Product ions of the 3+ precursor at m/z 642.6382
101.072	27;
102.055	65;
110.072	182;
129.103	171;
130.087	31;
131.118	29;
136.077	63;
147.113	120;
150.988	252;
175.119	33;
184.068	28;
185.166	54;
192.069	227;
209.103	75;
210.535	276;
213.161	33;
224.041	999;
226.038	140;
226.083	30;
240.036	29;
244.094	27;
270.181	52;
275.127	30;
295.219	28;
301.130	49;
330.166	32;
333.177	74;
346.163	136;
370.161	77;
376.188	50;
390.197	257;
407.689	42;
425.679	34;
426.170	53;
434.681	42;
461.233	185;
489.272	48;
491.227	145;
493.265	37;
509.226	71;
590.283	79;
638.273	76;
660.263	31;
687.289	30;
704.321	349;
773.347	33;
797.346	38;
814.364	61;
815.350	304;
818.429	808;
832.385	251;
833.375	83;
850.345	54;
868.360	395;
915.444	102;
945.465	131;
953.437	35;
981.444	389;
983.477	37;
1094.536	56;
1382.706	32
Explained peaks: 868.360 = b7+ | 981.444 = b8+ | 704.321 = y7+ | 815.350 = y8-NH3+ | 390.197 = y4+ | 832.385 = y8+ | 461.233 = y5+ | 110.072 = imm H | 129.103 = y1-H2O+ | 491.227 = b8++ | 346.163 = b3+ | 945.465 = y9+ | 147.113 = y1+ | 590.283 = y6+ | 370.161 = b6++ | 638.273 = b5+ | 209.103 = b2+ | 333.177 = y3+ | 509.226 = b4+ | 102.055 = imm E | 136.077 = imm Y | 814.364 = y8-H2O+ | 1094.536 = b9+ | 850.345 = b7-H2O+ | 426.170 = b7-NH3++ | 301.130 = internal-HY | 434.681 = b7++ | 407.689 = y8-H2O++ | 425.679 = b7-H2O++ | 130.087 = y1-NH3+ | 687.289 = y7-NH3+ | 275.127 = internal-HH | 226.083 = internal-NE-H2O | 244.094 = internal-NE | 101.072 = imm Q
What it could be:
* AHHYQ[Deamidated]TELIQNEAGGEK	0.99
Modifications: deamidation on Q5; Intensity explained: 54%; Backbone bonds with an ion: 14 of 16; Precursor neutral mass: 1924.893 Da; Order not fixed by the main ion series: A1-H2, G15-E16

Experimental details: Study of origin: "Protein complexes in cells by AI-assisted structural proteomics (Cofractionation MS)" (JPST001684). Sample organism: Bacillus subtilis subsp. subtilis str. 168. Sample conditions: strain: 168. Protein digestion was performed with trypsin. The mass spectrometer was Q Exactive.